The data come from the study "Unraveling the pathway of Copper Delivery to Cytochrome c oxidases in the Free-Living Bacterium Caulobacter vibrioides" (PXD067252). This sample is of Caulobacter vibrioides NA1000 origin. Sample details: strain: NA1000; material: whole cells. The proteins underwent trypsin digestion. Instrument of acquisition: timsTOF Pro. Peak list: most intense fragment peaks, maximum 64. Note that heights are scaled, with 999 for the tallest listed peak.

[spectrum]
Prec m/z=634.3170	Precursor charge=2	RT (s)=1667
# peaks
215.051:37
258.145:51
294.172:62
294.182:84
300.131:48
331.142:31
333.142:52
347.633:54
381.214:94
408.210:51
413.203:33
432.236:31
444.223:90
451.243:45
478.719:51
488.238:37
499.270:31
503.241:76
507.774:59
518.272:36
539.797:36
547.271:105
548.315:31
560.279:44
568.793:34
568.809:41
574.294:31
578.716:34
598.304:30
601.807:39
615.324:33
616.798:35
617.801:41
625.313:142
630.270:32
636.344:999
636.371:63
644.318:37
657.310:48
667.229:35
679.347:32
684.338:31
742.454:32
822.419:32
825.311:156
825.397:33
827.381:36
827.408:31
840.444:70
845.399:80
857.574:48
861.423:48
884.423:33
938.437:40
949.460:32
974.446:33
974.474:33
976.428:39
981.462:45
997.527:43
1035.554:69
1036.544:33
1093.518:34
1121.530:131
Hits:
* MTGGRPTWSFK - 0.99
Chemical formula: C57H86N16O15S
Theoretical neutral mass: 1266.6179 Da
Mass error: +1.2 ppm
Share of listed intensity explained: 19%
From protein: DnaJ domain protein (CCNA_03105, A0A0H3CDY5)
Protein's organism: Caulobacter vibrioides
Observed mass: 1266.619 Da
Peak assignments: y2 = 294.182, y3 = 381.214, b9-H2O++ = 478.719, b5 = 503.241, y9++ = 518.272, y10-NH3++ = 560.279, y10++ = 568.793, parent-H2O++ = 625.313, b9 = 974.446, y9 = 1035.554, b10 = 1121.530